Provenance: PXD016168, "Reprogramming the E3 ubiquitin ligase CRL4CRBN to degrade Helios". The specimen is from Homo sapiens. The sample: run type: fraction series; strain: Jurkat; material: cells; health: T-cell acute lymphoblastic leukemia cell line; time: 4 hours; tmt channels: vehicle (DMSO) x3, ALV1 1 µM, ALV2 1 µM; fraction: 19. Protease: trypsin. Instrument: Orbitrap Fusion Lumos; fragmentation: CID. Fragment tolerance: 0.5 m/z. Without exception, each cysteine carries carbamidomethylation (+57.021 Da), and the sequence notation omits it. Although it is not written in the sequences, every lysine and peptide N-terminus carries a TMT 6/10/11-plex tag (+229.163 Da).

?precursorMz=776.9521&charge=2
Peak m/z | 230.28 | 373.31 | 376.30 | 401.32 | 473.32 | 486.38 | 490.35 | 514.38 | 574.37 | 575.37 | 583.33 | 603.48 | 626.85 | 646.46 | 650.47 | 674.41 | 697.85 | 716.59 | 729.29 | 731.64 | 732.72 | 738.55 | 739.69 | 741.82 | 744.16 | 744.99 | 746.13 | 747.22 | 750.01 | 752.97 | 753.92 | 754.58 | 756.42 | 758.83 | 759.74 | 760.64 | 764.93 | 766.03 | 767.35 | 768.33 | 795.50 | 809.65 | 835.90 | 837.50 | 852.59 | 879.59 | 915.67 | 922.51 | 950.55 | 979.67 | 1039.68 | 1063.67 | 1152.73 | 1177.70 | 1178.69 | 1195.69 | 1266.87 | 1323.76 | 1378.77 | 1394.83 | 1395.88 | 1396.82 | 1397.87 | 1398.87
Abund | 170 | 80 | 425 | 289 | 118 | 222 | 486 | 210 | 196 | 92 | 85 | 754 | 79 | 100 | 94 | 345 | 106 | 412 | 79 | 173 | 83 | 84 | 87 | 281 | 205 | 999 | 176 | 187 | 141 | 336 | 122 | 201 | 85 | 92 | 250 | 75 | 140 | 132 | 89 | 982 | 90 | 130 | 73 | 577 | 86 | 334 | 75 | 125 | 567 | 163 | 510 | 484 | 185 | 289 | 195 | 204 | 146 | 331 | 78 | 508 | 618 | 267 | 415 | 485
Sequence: GNLCYILNK (99%)
Theoretical neutral mass: 1551.8849 Da
Precursor mass error: +3.1 ppm
Intensity explained: 48%
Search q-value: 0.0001
From protein: Zinc finger protein Rlf (RLF, Q13129)
Organism: Homo sapiens
Precursor neutral mass: 1551.890 Da
Order taken from the database: none
What each peak is: 373.31 is a2, 376.30 is y1, 401.32 is b2, 473.32 is y2-17, 486.38 is a3, 490.35 is y2, 514.38 is b3, 603.48 is y3, 646.46 is a4, 674.41 is b4, 716.59 is y4, 768.33 is p-18^2, 837.50 is b5, 879.59 is y5, 950.55 is b6, 1039.68 is y6, 1063.67 is b7, 1152.73 is y7, 1177.70 is b8, 1178.69 is b8 iso1, 1266.87 is y8